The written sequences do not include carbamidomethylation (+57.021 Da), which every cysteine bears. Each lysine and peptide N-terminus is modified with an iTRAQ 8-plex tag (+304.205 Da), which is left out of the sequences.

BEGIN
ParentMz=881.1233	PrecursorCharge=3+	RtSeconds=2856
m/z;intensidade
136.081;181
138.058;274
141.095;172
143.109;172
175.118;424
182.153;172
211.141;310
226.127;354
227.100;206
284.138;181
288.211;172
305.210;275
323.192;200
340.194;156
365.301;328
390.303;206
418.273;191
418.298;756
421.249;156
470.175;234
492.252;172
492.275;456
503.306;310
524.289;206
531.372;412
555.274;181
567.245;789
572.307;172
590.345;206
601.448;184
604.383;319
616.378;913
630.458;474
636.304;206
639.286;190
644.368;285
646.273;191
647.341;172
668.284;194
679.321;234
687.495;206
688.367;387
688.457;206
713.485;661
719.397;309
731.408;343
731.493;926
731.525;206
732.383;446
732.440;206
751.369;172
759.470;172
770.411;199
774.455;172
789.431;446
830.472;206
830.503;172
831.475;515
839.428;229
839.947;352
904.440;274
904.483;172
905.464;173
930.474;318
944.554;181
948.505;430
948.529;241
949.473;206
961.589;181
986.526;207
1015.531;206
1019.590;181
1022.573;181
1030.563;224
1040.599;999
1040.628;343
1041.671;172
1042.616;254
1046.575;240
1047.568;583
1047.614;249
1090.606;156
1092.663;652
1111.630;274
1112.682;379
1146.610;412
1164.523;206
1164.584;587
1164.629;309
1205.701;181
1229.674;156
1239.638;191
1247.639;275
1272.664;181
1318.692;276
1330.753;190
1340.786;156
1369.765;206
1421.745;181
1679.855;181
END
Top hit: WLDTQVVLAM[Oxidation]PYDTPVPGYR (90%)
Modified residues: oxidation on M10
Elemental formula: C115[13C]7H185N28[15N]O34S
Calculated monoisotopic mass: 2640.3565 Da
Bond coverage: 11 of 19
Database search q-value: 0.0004
Protein match: Alpha-1,4 glucan phosphorylase (PYGL, A0ABI7VWS2)
Residues: 246-265
Taxon: Felis catus
Precursor neutral mass: 2640.348 Da
Residues the ladder does not order: W1-L2, T4-Q5, V7-A9, P11-Y12, P15-V16, P17-Y19
Annotation: y1 175.118, cleaved tag 305.210, y4 492.252, b2 604.383, y6 688.367, b3 719.397, y7 789.431, y8 904.440, b5-18 930.474, b5 948.505, b6-17 1030.563, b6 1047.568, y10 1164.584, b9 1330.753

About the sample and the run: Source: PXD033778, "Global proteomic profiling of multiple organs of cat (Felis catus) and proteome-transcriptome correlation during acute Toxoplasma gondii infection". The biological material was derived from Felis catus. Cats were orally infected with Toxoplasma gondii PRU cysts or given PBS, and six organs were harvested on day 7 post-infection. iTRAQ 8-plex proteomics compared infected and control cats in each organ. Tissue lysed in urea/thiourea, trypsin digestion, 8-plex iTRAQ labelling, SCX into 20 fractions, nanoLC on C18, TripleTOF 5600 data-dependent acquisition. Recorded for this sample: time: 7 days post-infection. Digestion was done with trypsin. The measurements were made on TripleTOF 5600.